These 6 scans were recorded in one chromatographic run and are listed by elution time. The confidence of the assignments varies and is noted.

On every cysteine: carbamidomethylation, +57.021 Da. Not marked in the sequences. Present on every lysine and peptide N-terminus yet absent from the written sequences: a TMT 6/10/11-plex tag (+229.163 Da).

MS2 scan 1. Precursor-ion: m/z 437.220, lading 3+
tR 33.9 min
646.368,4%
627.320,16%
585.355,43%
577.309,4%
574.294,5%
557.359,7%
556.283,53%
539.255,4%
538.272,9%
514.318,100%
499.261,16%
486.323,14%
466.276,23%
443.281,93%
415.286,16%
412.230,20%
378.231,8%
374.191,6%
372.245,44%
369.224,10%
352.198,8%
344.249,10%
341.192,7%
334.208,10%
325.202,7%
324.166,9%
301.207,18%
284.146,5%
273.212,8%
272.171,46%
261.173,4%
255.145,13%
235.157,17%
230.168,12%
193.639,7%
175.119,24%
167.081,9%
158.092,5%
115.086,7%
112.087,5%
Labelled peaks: 112.087 -> R-NH3 immonium, 158.092 -> y1-NH3, 175.119 -> y1, 230.168 -> intact tag, 255.145 -> y2-NH3, 272.171 -> y2, 273.212 -> a1, 301.207 -> b1, 344.249 -> a2, 372.245 -> b2, 412.230 -> y4-H3PO4, 415.286 -> a3, 443.281 -> b3, 486.323 -> a4, 499.261 -> y5-H3PO4, 514.318 -> b4, 556.283 -> y6-H3PO4, 557.359 -> a5, 585.355 -> b5, 627.320 -> y7-H3PO4
Peptide candidates:
  AAAAAAGSGT(+79.97)PR - 95%

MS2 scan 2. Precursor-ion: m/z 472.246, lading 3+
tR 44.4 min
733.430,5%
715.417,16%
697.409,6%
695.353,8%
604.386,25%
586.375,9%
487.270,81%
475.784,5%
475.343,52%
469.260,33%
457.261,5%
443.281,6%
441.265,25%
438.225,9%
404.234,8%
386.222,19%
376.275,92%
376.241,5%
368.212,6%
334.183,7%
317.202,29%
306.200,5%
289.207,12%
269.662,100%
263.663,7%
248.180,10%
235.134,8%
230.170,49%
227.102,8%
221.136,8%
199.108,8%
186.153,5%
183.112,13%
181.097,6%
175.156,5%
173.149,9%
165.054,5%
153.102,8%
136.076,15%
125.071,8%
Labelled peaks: 199.108 -> PE-CO internal, 227.102 -> PE internal, 230.170 -> intact tag, 289.207 -> a1, 317.202 -> b1, 376.241 -> a2, 376.275 -> y1, 386.222 -> b2-H2O, 404.234 -> b2, 457.261 -> y6-H3PO4++, 475.343 -> y2, 487.270 -> b3-H3PO4, 586.375 -> y3-H2O, 604.386 -> y3, 715.417 -> y4-H2O, 733.430 -> y4
Peptide candidates:
  SST(+79.97)PEEVK - 95%

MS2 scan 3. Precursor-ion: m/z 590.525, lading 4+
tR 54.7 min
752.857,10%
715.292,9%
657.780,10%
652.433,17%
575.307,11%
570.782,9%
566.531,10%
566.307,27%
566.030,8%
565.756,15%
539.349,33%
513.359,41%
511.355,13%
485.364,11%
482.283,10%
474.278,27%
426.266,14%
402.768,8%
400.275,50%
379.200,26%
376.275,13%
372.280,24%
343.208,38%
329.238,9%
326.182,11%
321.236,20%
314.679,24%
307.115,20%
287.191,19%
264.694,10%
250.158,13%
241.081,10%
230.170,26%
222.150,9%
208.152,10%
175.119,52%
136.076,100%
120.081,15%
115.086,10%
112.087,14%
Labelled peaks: 112.087 -> R-NH3 immonium, 136.076 -> Y immonium, 175.119 -> y1, 222.150 -> b2++, 230.170 -> intact tag, 250.158 -> y4++, 314.679 -> y5++, 326.182 -> y3-NH3, 343.208 -> y3, 379.200 -> y6++, 426.266 -> b2-NH3, 474.278 -> b6++, 482.283 -> y4-NH3, 539.349 -> b3-NH3, 565.756 -> y9++, 566.030 -> precursor-H3PO4++++, 566.307 -> b8-H3PO4++, 652.433 -> b4-NH3, 657.780 -> y11-H3PO4++, 715.292 -> y12-H3PO4++, 752.857 -> b11-H3PO4++
Peptide candidates:
  RGLLYDS(+79.97)DEEDEERPAR - 98%

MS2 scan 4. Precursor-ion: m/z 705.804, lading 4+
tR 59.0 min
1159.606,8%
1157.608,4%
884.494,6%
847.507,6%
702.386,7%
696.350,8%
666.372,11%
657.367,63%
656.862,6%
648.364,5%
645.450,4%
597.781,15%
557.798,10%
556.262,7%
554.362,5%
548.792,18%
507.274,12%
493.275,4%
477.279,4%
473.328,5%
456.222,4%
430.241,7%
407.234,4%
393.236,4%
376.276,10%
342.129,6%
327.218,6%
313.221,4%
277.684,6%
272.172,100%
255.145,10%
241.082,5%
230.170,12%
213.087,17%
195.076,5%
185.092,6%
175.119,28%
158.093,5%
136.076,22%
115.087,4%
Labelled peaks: 136.076 -> Y immonium, 158.093 -> y1-NH3, 175.119 -> y1, 185.092 -> PD-CO internal, 213.087 -> PD internal, 230.170 -> intact tag, 255.145 -> y2-NH3, 272.172 -> y2, 277.684 -> b3-H3PO4++, 327.218 -> b4-H3PO4++, 342.129 -> PDE internal, 407.234 -> b5-H3PO4++, 456.222 -> b5++, 507.274 -> b7-H3PO4++, 554.362 -> b3-H3PO4, 556.262 -> b7++, 557.798 -> b8-H3PO4++, 597.781 -> b8-H2O++, 696.350 -> b10-H3PO4++, 884.494 -> b6-H3PO4
Peptide candidates:
  RVS(+79.97)VCAETYNPDEEEEDTDPR - 90%

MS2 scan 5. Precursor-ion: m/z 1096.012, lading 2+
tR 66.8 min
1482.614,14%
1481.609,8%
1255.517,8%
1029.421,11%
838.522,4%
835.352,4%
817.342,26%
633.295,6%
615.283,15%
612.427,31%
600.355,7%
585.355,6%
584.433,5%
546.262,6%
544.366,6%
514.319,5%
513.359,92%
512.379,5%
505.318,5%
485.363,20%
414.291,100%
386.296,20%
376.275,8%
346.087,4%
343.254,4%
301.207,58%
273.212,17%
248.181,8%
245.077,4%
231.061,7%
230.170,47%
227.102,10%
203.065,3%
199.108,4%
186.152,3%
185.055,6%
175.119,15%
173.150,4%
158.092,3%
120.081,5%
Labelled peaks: 158.092 -> y1-NH3, 175.119 -> y1, 185.055 -> DS-H2O internal, 199.108 -> PE-CO internal, 203.065 -> DS internal, 227.102 -> PE internal, 230.170 -> intact tag, 273.212 -> a1, 301.207 -> b1, 386.296 -> a2, 414.291 -> b2, 485.363 -> a3, 513.359 -> b3, 546.262 -> y4, 584.433 -> a4, 612.427 -> b4, 615.283 -> y5-H3PO4, 817.342 -> y7-H3PO4, 838.522 -> b6, 1029.421 -> y9-H3PO4, 1255.517 -> y11-H3PO4, 1481.609 -> y13-H3PO4, 1482.614 -> y13-H3PO4 13C
Peptide candidates:
  ALVVPEPEPDSDS(+79.97)NQER - 55%
  ALVVPEPEPDS(+79.97)DSNQER - 45%
The fragments leave the site open.

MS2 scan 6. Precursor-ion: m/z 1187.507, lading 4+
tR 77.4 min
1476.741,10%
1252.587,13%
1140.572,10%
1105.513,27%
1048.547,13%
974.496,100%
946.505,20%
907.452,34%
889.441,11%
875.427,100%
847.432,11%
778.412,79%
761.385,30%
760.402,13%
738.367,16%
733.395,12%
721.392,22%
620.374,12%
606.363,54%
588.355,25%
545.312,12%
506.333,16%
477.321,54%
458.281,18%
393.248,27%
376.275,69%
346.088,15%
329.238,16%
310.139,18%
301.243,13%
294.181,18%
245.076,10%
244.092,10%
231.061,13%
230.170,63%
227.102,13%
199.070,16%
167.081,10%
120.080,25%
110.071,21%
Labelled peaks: 110.071 -> H immonium, 120.080 -> F immonium, 230.170 -> intact tag, 231.061 -> DD internal, 244.092 -> EN internal, 245.076 -> DE internal, 294.181 -> PPV internal, 301.243 -> a1, 329.238 -> b1, 346.088 -> DDD internal, 376.275 -> y1, 393.248 -> PPVV internal, 458.281 -> b2, 477.321 -> y2, 506.333 -> PPVVI internal, 545.312 -> b3, 588.355 -> y3-H2O, 606.363 -> y3, 620.374 -> PPVVIN internal, 721.392 -> y4, 733.395 -> a5, 738.367 -> b12-H3PO4++, 760.402 -> y5-H2O, 761.385 -> b5, 778.412 -> y5, 847.432 -> a6, 875.427 -> b6, 889.441 -> y6-H2O, 907.452 -> y6, 946.505 -> a7, 974.496 -> b7, 1105.513 -> y8-H3PO4, 1140.572 -> b9-H3PO4, 1252.587 -> y9-H3PO4
Peptide candidates:
  VESSENVPS(+79.97)PTHPPVVINAADDDEDDDDQFS(+79.97)EEGDETK - 80%
  VESSENVPSPT(+79.97)HPPVVINAADDDEDDDDQFS(+79.97)EEGDETK - 10%
The fragments leave the site open.

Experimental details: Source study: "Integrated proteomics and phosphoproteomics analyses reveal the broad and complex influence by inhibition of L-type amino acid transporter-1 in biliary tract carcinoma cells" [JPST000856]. Species sampled: Homo sapiens. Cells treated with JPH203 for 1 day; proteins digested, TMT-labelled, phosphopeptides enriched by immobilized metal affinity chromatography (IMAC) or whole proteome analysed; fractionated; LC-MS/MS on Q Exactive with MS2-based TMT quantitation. Sample details: strain: KKU-055; material: biliary tract cancer cells; extract: IMAC phosphopeptide enrichment. Proteolytic enzyme: trypsin. Measured on Q Exactive.